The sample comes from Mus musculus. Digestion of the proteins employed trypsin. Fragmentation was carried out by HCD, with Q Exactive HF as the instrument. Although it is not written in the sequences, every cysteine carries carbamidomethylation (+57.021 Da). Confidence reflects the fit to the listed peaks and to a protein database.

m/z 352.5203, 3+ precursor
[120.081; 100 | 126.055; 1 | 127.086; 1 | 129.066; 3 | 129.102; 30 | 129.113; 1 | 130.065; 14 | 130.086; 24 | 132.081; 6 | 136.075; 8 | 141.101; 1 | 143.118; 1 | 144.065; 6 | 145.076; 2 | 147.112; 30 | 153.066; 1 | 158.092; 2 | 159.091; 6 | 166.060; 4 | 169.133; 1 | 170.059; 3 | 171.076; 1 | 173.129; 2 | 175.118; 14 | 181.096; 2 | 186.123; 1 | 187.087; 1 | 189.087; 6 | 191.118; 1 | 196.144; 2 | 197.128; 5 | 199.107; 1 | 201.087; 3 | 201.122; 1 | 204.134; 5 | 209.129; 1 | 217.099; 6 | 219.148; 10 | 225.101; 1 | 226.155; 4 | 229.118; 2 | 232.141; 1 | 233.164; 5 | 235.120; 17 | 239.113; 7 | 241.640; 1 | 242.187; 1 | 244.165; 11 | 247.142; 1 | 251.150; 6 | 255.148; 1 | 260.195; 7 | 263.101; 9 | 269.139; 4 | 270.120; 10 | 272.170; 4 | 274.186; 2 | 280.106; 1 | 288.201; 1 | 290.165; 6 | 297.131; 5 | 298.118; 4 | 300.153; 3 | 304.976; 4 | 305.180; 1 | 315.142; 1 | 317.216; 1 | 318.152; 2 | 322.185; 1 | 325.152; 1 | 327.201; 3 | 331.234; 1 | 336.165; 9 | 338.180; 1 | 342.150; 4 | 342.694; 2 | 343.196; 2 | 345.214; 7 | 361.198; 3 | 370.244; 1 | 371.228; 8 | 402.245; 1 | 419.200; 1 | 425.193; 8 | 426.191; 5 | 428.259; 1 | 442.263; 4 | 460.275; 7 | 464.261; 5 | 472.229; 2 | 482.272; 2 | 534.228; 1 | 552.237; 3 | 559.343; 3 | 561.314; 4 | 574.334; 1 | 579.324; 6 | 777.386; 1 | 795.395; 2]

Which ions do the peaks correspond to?
ion	m/z
y1	147.112
y2	244.165
y3	345.214
y4	482.272
y4^2	241.640
y5	579.324
y5^2	290.165
y7	795.395
y1-H2O	129.102
y1-NH3	130.086
y2-H2O	226.155
y3-H2O	327.201
y4-H2O	464.261
y5-H2O	561.314
y7-H2O	777.386
a2	233.164
int(TPH)	336.165
imm(F)	120.081

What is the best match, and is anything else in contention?
LFDTPHTPK
Match probability: 99%
Next best: none

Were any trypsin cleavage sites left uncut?
It has none.